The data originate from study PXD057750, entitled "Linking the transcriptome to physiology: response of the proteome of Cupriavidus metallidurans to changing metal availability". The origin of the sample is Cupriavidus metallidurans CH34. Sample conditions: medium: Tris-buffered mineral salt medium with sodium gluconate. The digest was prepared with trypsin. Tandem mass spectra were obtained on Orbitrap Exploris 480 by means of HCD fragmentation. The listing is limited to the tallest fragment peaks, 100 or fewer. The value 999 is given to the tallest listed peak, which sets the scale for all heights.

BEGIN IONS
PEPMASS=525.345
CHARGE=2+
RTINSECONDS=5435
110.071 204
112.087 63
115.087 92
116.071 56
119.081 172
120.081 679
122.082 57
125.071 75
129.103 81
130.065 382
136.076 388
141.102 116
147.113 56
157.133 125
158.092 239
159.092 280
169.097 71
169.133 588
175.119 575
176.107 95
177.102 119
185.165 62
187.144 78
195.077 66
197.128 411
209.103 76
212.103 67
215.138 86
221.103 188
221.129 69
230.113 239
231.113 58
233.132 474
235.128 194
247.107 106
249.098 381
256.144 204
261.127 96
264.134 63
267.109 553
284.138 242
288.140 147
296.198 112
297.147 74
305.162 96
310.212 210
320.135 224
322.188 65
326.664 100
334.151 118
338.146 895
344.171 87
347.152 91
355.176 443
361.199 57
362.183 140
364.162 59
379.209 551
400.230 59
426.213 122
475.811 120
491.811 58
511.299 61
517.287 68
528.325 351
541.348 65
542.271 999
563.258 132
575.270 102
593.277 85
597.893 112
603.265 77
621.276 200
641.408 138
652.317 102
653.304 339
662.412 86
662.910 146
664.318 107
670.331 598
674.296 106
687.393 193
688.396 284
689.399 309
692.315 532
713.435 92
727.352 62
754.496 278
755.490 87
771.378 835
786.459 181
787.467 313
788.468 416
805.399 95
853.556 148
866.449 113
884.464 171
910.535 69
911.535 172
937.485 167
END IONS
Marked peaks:
* 112.087 = immonium R-NH3
* 129.103 = y1-H2O
* 147.113 = y1
* 169.133 = a2
* 197.128 = b2
* 296.198 = b3
* 475.811 = y8++
* 511.299 = y4-NH3
* 528.325 = y4
* 641.408 = y5
* 754.496 = y6
* 853.556 = y7
First choice: VPVLIPQRK
Match confidence: 90%
Formula: C49H88N14O11; Theoretical neutral mass: 1048.6757 Da; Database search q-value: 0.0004; Organism: Cupriavidus metallidurans; Specificity: one end was not made by the enzyme; Order not fixed by the main ion series: P6-R8